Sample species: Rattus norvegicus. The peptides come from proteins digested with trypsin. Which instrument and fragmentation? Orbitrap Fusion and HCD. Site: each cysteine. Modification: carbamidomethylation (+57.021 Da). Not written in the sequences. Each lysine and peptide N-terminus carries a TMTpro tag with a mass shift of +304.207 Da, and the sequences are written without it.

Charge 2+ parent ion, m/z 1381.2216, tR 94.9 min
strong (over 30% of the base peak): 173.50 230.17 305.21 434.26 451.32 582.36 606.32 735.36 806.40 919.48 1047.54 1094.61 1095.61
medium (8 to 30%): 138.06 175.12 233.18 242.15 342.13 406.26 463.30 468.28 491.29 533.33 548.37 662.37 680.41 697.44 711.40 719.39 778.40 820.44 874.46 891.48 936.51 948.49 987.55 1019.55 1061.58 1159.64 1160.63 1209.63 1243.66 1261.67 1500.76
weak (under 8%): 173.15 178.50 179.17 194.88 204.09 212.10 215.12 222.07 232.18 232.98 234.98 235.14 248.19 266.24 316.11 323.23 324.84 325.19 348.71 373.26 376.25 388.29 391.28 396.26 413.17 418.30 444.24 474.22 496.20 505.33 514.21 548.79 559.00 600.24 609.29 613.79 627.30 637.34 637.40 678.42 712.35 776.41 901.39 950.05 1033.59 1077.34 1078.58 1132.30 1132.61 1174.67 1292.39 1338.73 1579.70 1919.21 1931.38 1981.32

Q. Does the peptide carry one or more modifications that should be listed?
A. Modifications to report: none.

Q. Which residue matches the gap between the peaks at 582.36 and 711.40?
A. Peak-to-peak difference 129.04; matches glutamate (E), residue mass 129.04.

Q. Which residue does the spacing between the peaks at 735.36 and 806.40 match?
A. It works out to 71.04, which fits alanine (A) (residue mass 71.04).

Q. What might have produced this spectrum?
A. WDEALQLTPEDATLYEMK
How sure: very strong

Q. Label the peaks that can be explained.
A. cleaved tag 305.21; internal DEA 316.11; internal PED 342.13; internal PEDA 413.17; y1 451.32; a1 463.30; b1 491.29; internal PEDAT 514.21; y2 582.36; b2 606.32; internal PEDATL 627.30; y3 711.40; b3 735.36; a4 778.40; b4 806.40; y4 874.46; a5 891.48; b5 919.48; y5 987.55; a6 1019.55; b6 1047.54; y7 1159.64; b7 1160.63; b8-18 1243.66; b8 1261.67; y10 1500.76

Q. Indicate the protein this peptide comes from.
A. Tetratricopeptide repeat domain 33 (Ttc33, A0ABK0LRU6), residues 180 to 197.